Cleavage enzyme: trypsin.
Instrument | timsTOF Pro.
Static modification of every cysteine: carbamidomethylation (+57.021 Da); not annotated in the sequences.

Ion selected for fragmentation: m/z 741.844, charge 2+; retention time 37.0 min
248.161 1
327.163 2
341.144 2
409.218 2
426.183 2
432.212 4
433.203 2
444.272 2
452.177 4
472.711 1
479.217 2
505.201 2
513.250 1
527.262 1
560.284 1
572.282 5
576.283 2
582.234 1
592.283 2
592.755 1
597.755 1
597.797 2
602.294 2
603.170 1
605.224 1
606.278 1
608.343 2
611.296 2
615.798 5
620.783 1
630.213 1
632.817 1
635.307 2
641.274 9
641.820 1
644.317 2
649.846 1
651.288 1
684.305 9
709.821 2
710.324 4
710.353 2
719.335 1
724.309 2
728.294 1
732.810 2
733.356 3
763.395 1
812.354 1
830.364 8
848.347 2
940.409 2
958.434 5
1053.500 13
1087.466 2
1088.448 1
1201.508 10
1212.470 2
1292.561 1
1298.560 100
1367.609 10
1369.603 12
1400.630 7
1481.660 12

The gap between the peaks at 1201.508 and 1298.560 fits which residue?
The peaks are 97.052 apart, matching proline (P) with residue mass 97.053.

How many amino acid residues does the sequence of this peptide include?
Peptide length = 12 residues.

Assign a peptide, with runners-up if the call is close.
IAPNEQEEYFSR
Conf.: 99%

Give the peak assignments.
409.218 y3 +FSR, 572.282 y4 +Y, 830.364 y6 +EE, 1087.466 y8 +EQ, 1201.508 y9 +N, 1298.560 y10 +P, 1369.603 y11 +A, 812.354 y6-18, 940.409 y7-18, 641.274 y10-17^2+, 635.307 b6-18, 341.144 internal PNE

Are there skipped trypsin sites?
Missed sites: 0.

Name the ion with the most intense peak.
Ion: y10. m/z: 1298.560. Corresponds to the last 10 residues (PNEQEEYFSR), charge 1+.

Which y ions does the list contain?
y3, y4, y6, y8, y9, y10 and y11.